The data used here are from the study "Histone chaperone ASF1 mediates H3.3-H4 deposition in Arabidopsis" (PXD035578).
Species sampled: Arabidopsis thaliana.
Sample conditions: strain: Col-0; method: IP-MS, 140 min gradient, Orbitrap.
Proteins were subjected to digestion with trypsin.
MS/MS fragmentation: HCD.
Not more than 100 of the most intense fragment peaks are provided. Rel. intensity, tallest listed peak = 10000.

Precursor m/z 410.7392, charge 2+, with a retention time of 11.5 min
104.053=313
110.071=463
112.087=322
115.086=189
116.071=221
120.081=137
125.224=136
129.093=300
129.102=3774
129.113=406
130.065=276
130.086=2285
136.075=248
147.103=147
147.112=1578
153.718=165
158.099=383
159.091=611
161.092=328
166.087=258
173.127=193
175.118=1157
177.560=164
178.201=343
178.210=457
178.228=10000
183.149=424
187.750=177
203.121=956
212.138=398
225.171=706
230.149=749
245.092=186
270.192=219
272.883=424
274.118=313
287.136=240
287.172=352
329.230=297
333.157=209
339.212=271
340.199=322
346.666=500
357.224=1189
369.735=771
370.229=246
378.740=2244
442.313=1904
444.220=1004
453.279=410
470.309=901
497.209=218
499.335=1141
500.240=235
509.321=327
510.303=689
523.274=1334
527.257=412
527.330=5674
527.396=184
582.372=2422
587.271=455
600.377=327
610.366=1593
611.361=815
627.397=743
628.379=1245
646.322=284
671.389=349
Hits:
#1 RISLGM(ox)K, 98%
PTMs: oxidation on M6 | Molecular formula: C34H65N11O10S | Explained intensity: 46% | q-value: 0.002 | Measured neutral mass: 819.464 Da | Residues whose order the peaks leave open: R1-I2
Peak labels: {"Imm-M": 104.053, "Imm-R-NH3": 112.087, "y1-H2O": 129.102, "a1": 129.113, "y1-NH3": 130.086, "y1": 147.112, "y2-CH4SO": 230.149, "b2": 270.192, "y3-CH4SO": 287.172, "a3": 329.230, "y3-H2O": 333.157, "b3-H2O": 339.212, "b3-NH3": 340.199, "b3": 357.224, "prec-CH4SO^2+": 378.740, "a4": 442.313, "b4-NH3": 453.279, "b4": 470.309, "a5": 499.335, "b5-H2O": 509.321, "b5-NH3": 510.303, "b5": 527.330, "b6-CH4SO": 610.366}